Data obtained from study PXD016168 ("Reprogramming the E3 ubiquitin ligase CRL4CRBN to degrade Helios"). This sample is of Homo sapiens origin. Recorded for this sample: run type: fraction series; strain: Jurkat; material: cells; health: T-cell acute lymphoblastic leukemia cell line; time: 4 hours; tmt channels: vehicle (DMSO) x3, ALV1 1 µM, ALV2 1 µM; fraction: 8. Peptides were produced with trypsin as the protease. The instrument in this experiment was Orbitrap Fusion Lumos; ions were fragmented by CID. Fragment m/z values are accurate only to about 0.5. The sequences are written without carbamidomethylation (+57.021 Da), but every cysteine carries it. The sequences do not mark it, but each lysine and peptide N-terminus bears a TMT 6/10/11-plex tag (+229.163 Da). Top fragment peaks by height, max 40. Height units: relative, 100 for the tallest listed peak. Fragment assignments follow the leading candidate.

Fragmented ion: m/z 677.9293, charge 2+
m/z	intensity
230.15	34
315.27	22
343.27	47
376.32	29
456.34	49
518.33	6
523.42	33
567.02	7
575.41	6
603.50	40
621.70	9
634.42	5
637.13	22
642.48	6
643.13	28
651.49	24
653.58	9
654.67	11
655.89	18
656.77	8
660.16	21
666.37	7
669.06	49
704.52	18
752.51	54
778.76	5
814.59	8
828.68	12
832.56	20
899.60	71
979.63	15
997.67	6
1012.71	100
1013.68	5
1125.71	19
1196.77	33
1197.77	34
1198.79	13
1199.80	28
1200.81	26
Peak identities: 376.32 is y1 +K, 523.42 is y2 +F, 651.49 is y3 +Q, 752.51 is y4 +T, 899.60 is y5 +F, 1012.71 is y6 +L, 343.27 is b1 +I, 456.34 is b2 +L, 603.50 is b3 +F, 704.52 is b4 +T, 832.56 is b5 +Q, 979.63 is b6 +F, 634.42 is y3-NH3, 814.59 is b5-H2O, 315.27 is a1, 575.41 is a3, 669.06 is prec-H2O^2, 1013.68 is y6 isotope
Peptide: ILFTQFK
Confidence in the match: near certain, 99%
Mods: only the fixed ones; Share of listed intensity explained: 62%; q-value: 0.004; Organism: Homo sapiens; Neutral mass: 1353.844 Da; Peptide ends: one end was not made by the enzyme; Order taken from the database: none